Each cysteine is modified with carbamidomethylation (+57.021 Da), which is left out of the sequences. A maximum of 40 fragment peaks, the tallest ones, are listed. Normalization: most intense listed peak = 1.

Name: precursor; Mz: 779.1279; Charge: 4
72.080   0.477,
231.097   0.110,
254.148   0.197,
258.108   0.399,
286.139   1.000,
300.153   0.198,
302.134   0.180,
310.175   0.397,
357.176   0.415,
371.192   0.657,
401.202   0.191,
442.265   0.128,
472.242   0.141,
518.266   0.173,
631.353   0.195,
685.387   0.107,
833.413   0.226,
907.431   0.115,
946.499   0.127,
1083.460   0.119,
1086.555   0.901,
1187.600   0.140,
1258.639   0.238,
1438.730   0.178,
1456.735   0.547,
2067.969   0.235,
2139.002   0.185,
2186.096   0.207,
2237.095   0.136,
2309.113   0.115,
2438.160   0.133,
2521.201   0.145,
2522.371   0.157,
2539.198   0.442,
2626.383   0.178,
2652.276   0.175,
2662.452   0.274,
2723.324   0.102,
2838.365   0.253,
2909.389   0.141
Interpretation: none found
Measured neutral mass: 3112.482 Da

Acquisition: Recorded for this sample: extract: tryptic peptide digest. Protease: trypsin. Measured on timsTOF HT.